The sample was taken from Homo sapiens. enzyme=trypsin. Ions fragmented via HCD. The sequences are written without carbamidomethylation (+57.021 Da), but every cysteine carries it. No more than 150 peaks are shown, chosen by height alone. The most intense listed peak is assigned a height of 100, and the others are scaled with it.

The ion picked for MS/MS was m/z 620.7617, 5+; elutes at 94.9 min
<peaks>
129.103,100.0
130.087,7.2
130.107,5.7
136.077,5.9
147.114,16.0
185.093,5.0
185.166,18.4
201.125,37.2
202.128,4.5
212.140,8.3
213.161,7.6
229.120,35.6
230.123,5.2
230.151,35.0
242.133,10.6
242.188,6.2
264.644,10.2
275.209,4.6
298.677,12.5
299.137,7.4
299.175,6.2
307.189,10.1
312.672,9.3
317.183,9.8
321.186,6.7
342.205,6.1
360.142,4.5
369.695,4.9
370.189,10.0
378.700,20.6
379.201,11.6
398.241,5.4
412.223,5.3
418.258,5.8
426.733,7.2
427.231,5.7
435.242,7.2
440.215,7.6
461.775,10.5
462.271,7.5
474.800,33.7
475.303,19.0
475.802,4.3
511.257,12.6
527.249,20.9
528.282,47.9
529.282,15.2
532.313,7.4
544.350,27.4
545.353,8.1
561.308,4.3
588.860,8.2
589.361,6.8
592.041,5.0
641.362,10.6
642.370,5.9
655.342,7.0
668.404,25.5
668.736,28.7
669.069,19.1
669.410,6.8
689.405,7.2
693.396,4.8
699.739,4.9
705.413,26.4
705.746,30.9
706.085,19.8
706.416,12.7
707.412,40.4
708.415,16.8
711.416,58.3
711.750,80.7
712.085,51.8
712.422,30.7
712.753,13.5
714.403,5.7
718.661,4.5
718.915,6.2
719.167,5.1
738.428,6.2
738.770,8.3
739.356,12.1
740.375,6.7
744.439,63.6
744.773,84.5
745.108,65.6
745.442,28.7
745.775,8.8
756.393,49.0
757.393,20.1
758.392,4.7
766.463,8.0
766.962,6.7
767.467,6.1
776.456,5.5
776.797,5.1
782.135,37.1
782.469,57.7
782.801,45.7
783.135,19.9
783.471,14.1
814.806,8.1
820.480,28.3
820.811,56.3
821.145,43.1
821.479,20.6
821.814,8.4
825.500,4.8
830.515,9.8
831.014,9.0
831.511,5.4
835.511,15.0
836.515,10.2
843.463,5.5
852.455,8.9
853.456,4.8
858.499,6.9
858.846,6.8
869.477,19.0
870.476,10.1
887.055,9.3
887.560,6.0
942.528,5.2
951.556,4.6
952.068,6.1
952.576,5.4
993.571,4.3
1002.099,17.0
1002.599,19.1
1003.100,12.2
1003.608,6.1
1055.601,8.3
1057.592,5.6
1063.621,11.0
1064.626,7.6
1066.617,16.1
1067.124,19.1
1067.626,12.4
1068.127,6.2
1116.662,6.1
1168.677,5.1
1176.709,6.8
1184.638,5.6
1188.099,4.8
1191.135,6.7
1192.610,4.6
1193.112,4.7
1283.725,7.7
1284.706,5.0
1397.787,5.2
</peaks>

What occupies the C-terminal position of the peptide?
Lysine, symbol K.

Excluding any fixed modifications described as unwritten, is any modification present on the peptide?
None.

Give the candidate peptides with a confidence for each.
TKSPNLDLVETEIKELILDIKYPATKK, very strong

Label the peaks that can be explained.
mz,ion
129.103,y1-H2O
744.773,y19 3+ isotope
711.750,y18 3+ isotope
745.108,y19 3+ 2nd isotope
744.439,y19 3+
711.416,y18 3+
782.469,y20 3+ isotope
820.811,y21 3+ isotope
712.085,y18 3+ 2nd isotope
756.393,b7
528.282,b5
782.801,y20 3+ 2nd isotope
821.145,y21 3+ 2nd isotope
707.412,y6
201.125,int(LD-CO)
782.135,y20 3+
229.120,int(LD)
230.151,b2
474.800,y8 2+
712.422,y18 3+ 3rd isotope
668.736,y17 3+ isotope
745.442,y19 3+ 3rd isotope
820.480,y21 3+
544.350,y5
668.404,y17 3+
378.700,b7 2+
821.479,y21 3+ 3rd isotope
757.393,b7 isotope
783.135,y20 3+ 3rd isotope
1002.599,y17 2+ isotope
1067.124,y18 2+ isotope
669.069,y17 3+ 2nd isotope
475.303,y8 2+ isotope
869.477,b8
185.166,int(LV-CO)
1002.099,y17 2+
708.415,y6 isotope
1066.617,y18 2+
147.114,y1
529.282,b5 isotope
835.511,y7
511.257,b5-NH3
1067.626,y18 2+ 2nd isotope
1003.100,y17 2+ 2nd isotope
379.201,b7 2+ isotope
1063.621,y9
641.362,b6
836.515,y7 isotope
264.644,b5 2+
870.476,b8 isotope
370.189,b7-NH3 2+
317.183,b3
830.515,y14 2+
312.672,b6-NH3 2+
887.055,y15 2+
831.014,y14 2+ isotope
852.455,b8-NH3
212.140,b2-H2O
588.860,y10 2+
545.353,y5 isotope
766.463,y13 2+
213.161,int(LV)
1064.626,y9 isotope
440.215,int(PNLD)
532.313,y9 2+
299.137,int(SPN)
689.405,y6-H2O
130.087,y1-NH3
426.733,b8-NH3 2+
435.242,b8 2+
655.342,b12-H2O 2+
669.410,y17 3+ 3rd isotope
1176.709,y10
589.361,y10 2+ isotope
766.962,y13 2+ isotope
321.186,b6 2+
1068.127,y18 2+ 3rd isotope
242.188,int(IK)
767.467,y13 2+ 2nd isotope
342.205,int(LDL)
1003.608,y17 2+ 3rd isotope
887.560,y15 2+ isotope
136.077,imm(Y)
642.370,b6 isotope
418.258,y7 2+
130.107,y1-H2O isotope
427.231,int(KSPN)
398.241,int(PATK)
831.511,y14 2+ 2nd isotope
412.223,int(SPNL)
942.528,b25 3+
230.123,int(LD) isotope
185.093,int(SP)
369.695,b7-H2O 2+
853.456,b8-NH3 isotope
758.392,b7 2nd isotope
275.209,y2
202.128,int(LD-CO) isotope
360.142,int(ETE)
475.802,y8 2+ 2nd isotope

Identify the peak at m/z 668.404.
m/z 668.404 = y17 3+; the last 17 residues (TEIKELILDIKYPATKK), charge 3+.

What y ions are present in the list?
y1, y2, y5, y6, y7, y8, y9, y10, y13, y14, y15, y17, y18, y19, y20 and y21.